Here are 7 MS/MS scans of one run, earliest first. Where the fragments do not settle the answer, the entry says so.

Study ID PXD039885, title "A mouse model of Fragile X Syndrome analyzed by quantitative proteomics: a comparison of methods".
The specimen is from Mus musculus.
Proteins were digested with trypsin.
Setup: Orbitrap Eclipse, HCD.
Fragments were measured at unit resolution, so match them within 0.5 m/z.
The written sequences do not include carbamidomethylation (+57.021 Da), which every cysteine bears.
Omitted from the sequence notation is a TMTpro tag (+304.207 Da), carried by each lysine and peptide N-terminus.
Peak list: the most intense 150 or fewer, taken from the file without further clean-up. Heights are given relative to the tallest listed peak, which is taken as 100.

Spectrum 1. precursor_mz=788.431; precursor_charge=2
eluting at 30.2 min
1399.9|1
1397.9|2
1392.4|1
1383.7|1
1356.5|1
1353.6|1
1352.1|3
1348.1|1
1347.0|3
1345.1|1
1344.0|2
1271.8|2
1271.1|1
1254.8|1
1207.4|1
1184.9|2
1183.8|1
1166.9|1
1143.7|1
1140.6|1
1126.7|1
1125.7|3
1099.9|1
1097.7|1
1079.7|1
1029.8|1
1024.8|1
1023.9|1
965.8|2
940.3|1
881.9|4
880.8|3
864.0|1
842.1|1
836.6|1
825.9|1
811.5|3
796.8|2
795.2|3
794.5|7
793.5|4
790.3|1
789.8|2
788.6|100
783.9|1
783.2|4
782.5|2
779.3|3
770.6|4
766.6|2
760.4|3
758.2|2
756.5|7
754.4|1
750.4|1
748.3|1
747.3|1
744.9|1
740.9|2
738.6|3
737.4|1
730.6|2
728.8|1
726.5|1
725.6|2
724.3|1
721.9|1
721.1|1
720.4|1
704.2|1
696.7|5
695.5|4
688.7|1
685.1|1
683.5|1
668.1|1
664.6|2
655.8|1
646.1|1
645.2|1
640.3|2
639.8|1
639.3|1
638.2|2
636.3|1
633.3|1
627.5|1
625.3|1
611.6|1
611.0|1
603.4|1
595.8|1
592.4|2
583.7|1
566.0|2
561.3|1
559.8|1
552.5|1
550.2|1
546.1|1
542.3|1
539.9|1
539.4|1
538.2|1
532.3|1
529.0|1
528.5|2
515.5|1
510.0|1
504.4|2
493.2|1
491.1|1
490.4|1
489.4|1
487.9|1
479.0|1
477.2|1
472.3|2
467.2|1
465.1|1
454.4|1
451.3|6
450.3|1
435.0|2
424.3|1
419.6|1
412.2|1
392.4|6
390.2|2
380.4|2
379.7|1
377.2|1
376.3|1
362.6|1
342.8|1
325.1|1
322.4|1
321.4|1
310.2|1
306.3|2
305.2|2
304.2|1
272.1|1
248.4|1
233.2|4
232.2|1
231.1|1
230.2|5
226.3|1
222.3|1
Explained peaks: 392.4 b1, 696.7 y4, 793.5 y5, 695.5 b4, 779.3 prec-H2O 2+, 880.8 y6, 782.5 b5, 552.5 y2, 1183.8 y9
Candidates, best first:
* SSSESPGSTK via the M+1 peak [near certain]
Formula: C53[13C]14H113N13[15N]4O25
Matched intensity: 8%
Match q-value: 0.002
Measured neutral mass: 1574.847 Da (M+1 peak)

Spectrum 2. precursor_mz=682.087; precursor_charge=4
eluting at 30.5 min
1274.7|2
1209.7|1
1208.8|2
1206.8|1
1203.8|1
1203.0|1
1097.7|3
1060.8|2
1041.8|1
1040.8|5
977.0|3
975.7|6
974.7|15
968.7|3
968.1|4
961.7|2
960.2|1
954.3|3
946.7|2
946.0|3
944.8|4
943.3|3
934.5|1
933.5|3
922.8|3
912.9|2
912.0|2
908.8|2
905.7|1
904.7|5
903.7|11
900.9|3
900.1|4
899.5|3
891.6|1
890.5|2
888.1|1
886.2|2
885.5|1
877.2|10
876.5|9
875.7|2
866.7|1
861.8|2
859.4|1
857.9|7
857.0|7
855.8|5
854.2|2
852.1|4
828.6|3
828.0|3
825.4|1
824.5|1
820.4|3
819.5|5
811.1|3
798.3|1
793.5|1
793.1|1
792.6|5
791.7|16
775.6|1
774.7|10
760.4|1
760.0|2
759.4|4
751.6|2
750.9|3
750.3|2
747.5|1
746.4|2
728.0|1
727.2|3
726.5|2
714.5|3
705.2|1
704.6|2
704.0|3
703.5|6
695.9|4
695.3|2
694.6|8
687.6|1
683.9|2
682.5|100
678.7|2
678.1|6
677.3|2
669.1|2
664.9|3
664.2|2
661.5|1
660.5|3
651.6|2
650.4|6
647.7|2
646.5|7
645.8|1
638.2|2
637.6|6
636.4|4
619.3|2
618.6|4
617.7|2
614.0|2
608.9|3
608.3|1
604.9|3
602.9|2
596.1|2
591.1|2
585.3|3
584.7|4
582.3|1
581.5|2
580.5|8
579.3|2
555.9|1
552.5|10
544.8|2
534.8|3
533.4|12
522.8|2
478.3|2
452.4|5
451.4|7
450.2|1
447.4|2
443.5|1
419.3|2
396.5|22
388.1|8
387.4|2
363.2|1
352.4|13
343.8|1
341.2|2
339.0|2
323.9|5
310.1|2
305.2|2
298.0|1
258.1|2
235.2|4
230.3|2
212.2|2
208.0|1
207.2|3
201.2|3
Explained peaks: 396.5 y4 2+, 791.7 y4, 974.7 b7, 352.4 b4 2+, 533.4 b2, 903.7 b6, 774.7 b5, 552.5 y11 3+, 876.5 y12 2+, 694.6 y3, 580.5 y2, 451.4 y1, 646.5 b3, 975.7 b7 13C, 904.7 b6 13C, 792.6 y4 13C, 1040.8 y16 2+, 618.6 a3, 828.0 y11 2+, 899.5 b14 2+, 604.9 b9 2+, 1274.7 y8, 946.7 a7, 726.5 b11 2+, 669.1 b10 2+, 912.0 y13 2+, 581.5 y2 13C, 875.7 a6, 1208.8 b9, 647.7 b3 13C, 775.6 b5 13C, 1209.7 b9 13C
Candidates, best first:
* NNLGAEAPHQN(+0.98)GECHPNEK [near certain]
Formula: C101[13C]14H179N31[15N]4O39S
Matched intensity: 34%
Measured neutral mass: 2724.319 Da

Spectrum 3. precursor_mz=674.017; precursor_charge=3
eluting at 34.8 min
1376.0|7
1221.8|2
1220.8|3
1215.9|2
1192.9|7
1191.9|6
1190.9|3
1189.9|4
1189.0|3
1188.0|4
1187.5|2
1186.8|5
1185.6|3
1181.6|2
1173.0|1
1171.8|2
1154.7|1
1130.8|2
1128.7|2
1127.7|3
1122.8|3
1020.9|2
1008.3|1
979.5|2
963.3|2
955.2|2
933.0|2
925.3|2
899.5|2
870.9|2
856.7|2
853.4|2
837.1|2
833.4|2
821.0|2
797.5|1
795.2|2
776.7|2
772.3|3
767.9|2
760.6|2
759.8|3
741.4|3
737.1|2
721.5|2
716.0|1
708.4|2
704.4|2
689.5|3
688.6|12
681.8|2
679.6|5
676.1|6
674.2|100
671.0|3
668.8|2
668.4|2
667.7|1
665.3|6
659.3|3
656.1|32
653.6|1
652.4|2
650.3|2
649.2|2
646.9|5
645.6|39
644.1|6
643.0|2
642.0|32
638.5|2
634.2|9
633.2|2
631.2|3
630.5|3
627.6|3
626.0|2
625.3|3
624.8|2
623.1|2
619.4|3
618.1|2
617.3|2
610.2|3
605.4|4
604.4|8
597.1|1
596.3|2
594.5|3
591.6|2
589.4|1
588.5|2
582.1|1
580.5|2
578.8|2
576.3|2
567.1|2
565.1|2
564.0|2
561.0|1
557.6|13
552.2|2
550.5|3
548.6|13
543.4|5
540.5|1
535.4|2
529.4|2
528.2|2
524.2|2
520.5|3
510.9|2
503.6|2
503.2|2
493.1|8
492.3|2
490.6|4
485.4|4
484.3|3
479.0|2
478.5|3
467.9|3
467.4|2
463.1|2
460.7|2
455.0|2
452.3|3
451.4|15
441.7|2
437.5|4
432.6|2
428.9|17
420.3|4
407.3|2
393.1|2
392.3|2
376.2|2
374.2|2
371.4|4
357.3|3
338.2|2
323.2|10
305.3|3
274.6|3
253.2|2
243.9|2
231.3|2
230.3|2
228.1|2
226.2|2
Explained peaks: 645.6 y3, 428.9 b5 2+, 451.4 y1, 548.6 y2, 557.6 b7 2+, 688.6 b9 2+, 604.4 b3, 493.1 b6 2+, 1376.0 b9, 679.6 b9-H2O 2+, 490.6 b2, 371.4 b4 2+, 741.4 b4, 452.3 y1 13C, 856.7 b5
Candidates, best first:
* ANNHDQEFDPPK [near certain]
Formula: C76[13C]14H136N20[15N]4O28
Matched intensity: 24%
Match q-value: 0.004
Measured neutral mass: 2019.029 Da

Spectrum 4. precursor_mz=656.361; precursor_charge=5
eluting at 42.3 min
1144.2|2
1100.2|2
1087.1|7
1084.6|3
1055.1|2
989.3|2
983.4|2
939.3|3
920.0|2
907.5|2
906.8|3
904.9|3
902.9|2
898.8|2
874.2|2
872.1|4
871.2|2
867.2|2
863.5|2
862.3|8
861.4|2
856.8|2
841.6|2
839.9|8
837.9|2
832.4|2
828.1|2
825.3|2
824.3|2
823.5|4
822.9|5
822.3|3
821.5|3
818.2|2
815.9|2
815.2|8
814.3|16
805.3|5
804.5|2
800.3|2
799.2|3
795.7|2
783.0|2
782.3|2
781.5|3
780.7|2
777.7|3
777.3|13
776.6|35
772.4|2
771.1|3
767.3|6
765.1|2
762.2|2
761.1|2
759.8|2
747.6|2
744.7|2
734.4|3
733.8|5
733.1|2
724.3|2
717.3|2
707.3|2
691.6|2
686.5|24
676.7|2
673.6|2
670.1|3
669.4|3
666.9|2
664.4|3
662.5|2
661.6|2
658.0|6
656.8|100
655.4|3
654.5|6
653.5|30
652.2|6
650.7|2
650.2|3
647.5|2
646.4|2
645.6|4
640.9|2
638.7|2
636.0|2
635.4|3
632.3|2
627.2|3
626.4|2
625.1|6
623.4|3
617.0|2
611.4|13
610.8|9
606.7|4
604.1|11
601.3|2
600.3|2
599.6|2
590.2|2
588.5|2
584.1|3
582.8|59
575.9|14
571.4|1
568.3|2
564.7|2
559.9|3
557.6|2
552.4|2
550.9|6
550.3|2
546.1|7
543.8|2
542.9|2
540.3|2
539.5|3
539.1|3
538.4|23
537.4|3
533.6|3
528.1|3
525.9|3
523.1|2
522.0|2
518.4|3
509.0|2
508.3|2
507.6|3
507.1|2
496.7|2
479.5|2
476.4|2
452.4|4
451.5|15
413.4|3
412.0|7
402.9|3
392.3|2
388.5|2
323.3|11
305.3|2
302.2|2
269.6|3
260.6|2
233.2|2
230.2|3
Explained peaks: 686.5 y8 2+, 451.5 y1, 767.3 b4, 823.5 y4, 452.4 y1 13C
Candidates, best first:
* VFESHSFNSILNQPTRYQQIMK via the M+2 peak [likely]
Measured neutral mass: 3276.769 Da (M+2 peak)

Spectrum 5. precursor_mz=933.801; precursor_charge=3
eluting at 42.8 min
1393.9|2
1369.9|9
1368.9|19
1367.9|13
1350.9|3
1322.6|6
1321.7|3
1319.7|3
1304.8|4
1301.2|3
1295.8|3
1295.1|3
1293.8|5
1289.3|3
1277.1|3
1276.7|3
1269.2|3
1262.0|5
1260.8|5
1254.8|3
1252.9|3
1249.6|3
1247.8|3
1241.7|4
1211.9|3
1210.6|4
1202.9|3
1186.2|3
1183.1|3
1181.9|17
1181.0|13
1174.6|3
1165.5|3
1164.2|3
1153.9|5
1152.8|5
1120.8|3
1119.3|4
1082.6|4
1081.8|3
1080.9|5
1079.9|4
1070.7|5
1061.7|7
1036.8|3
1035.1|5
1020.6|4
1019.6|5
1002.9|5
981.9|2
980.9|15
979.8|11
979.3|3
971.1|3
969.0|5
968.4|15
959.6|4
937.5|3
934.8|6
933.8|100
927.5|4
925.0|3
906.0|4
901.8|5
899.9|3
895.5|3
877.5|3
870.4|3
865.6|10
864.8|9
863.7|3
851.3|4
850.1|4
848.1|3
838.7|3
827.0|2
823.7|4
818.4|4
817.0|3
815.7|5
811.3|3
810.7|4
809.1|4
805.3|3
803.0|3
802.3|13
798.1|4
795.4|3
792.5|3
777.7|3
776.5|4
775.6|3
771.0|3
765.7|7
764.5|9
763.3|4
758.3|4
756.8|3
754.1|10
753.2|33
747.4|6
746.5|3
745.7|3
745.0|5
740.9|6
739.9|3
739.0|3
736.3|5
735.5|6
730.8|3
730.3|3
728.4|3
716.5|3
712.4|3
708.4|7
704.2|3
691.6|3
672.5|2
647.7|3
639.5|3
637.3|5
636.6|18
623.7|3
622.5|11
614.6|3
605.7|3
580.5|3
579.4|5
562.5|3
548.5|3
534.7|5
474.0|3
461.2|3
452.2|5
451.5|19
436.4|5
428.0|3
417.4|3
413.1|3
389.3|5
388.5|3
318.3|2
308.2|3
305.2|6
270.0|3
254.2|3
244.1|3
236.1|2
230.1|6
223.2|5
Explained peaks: 753.2 b11 2+, 451.5 y1, 636.6 y3, 1181.9 y19 2+, 968.4 b15 2+, 1367.9 b10, 1181.0 y8, 622.5 b3, 979.8 b6, 864.8 b5, 1293.8 y9, 436.4 b1, 1079.9 y7, 1036.8 b7, 863.7 y5, 1252.9 b9
Candidates, best first:
* MGEIEDGDTDHITTDVQGQK via the M+2 peak [near certain]
Formula: C104[13C]14H191N27[15N]4O44S
Matched intensity: 22%
Measured neutral mass: 2798.381 Da (M+2 peak)

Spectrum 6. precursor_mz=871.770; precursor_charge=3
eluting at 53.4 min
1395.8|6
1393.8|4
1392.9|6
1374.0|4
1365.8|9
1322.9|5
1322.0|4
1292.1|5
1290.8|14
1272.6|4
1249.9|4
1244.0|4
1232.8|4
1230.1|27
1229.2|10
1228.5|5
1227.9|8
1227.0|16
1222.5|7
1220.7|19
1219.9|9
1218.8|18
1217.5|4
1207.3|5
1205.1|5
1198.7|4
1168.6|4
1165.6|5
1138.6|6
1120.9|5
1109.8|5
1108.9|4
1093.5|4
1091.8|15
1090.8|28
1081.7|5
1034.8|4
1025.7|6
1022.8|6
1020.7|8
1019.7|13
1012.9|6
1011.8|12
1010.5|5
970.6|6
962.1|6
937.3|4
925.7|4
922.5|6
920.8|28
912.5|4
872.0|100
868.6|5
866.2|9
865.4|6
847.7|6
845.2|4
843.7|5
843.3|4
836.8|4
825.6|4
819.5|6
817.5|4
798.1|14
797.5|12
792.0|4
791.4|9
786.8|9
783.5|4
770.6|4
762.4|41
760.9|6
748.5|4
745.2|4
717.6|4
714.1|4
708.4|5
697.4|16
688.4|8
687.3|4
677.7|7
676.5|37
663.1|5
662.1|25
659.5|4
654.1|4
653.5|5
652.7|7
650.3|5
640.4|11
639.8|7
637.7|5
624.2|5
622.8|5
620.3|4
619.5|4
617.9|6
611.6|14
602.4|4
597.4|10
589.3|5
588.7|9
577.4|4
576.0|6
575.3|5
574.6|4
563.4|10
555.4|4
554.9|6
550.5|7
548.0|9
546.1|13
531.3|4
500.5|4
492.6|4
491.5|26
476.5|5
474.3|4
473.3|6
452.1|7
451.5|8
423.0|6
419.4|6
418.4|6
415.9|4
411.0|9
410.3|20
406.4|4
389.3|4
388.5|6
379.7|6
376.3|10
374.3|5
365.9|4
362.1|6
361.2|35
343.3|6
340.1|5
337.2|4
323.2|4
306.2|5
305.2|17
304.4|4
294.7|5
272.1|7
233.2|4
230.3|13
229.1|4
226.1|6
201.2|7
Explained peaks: 676.5 y6, 361.2 y3, 1090.8 y10, 920.8 b5 or y8, 662.1 b9 2+, 410.3 b4 2+, 697.4 b10 2+, 1091.8 y10 13C, 611.6 b8 2+, 1290.8 y12, 546.1 y10 2+, 1019.7 y9, 563.4 y5, 791.4 y7, 1020.7 y9 13C, 677.7 y6 13C, 819.5 b4, 419.4 b1, 1025.7 b16 2+, 362.1 y3 13C, 476.5 y4, 1322.9 b9
Candidates, best first:
* NREDTSTLTAEAVEDLSDSVR via the M+1 peak [near certain]
Formula: C100[13C]7H179N29[15N]2O44
Matched intensity: 26%
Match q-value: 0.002
Measured neutral mass: 2612.288 Da (M+1 peak)

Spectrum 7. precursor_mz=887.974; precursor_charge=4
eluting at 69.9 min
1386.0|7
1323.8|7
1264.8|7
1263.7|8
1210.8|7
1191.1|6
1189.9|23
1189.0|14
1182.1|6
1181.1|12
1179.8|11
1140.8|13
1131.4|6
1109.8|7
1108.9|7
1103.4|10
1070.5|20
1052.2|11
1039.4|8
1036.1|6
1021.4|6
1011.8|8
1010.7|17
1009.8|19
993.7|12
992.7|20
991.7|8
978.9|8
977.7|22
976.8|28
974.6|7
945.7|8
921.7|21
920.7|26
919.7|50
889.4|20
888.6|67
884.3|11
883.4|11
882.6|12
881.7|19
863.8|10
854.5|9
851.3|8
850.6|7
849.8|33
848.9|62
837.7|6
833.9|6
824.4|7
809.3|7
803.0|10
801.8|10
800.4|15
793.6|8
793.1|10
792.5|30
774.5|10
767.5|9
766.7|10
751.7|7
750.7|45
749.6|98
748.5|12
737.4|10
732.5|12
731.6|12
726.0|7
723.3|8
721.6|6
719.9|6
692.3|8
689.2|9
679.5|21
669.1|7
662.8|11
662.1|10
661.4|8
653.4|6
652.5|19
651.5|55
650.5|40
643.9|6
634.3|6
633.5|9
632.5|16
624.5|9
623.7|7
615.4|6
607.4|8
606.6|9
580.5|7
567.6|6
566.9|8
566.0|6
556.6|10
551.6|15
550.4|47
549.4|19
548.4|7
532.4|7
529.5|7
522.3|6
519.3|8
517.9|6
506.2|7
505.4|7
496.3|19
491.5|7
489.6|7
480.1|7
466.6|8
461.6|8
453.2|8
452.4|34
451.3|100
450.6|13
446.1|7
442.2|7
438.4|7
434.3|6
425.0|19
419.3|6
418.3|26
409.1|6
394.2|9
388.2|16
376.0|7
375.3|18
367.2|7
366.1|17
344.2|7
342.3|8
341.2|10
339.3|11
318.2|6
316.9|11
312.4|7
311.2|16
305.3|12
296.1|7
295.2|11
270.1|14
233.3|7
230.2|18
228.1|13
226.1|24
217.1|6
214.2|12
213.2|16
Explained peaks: 451.3 y1, 749.6 b4, 651.5 y3, 919.7 b6, 550.4 y2, 750.7 b4 13C, 650.5 b3, 452.4 y1 13C, 976.8 b7, 920.7 b6 13C, 977.7 b7 13C, 881.7 y5, 549.4 b2, 652.5 y3 13C, 1009.8 y6, 632.5 b3-H2O, 551.6 y2 13C, 731.6 b4-H2O, 882.6 y5 13C, 1181.1 y18 2+, 1179.8 y8, 766.7 y4, 991.7 y6-H2O, 505.4 y6 2+
Candidates, best first:
* LMTVVAGPDPVNTTFLNFM(+15.99)AVQDDTVK via the M+1 peak [near certain]
Formula: C146[13C]14H257N33[15N]4O48S2
Matched intensity: 34%
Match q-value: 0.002
Measured neutral mass: 3547.867 Da (M+1 peak)